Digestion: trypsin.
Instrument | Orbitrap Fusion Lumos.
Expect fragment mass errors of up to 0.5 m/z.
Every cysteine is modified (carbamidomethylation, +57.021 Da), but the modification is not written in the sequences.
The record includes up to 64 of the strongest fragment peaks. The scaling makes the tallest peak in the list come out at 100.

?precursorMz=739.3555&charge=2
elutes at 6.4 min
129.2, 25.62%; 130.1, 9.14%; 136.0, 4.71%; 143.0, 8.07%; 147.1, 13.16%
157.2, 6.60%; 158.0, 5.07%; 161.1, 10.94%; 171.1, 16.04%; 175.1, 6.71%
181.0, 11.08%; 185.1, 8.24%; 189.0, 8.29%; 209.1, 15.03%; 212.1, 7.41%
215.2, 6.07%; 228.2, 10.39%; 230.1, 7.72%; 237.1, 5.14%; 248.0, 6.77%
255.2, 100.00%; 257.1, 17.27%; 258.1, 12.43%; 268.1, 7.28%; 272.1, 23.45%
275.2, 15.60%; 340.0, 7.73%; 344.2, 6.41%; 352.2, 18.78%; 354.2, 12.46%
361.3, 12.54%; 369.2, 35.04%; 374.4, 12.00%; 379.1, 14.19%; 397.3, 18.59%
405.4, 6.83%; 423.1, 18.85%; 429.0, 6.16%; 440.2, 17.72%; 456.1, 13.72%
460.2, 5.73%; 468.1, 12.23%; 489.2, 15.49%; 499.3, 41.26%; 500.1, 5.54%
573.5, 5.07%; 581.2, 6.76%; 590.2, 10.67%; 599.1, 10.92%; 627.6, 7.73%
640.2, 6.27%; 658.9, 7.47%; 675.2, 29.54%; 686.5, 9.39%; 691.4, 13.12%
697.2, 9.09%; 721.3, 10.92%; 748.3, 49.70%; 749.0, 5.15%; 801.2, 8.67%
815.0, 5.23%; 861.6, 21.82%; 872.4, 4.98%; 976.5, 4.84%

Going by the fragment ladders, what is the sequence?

Precursor neutral mass is 1476.696 Da (m/z 739.3555, charge state 2+).

y series, C-terminal end first, starting from the mass of water plus a proton (19.018):
y1 147.1: +128.1 = K/Q
y2 275.2: +128.1 = K/Q
y3 374.4: +99.2 = V
y4 489.2: +114.8 = D
y6 691.4: +202.2 = a gap that could be A + M, or D + S, or T + T
y7 748.3: +56.9 = G
y8 861.6: +113.3 = L/I
y9 976.5: +114.9 = D
Intact peptide (MH+) less the final y ion: 501.2 = an open gap

These steps get as far as [501.2]DLG[202.2]DV(K/Q)(K/Q), leaving the gaps open. L is written for L/I.

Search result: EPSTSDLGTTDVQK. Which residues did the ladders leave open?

501.2: EPSTS, 501.207 by calculation
202.2: TT, 202.095 by calculation
The peptide's calculated mass is 1476.694 Da.

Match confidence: 99%
Annotation: y7 748.3, y1-H2O 129.2, y8 861.6, y2-H2O 257.1, y2 275.2, y4 489.2, b2-H2O 209.1, y1 147.1, y6 691.4, y3 374.4, y9 976.5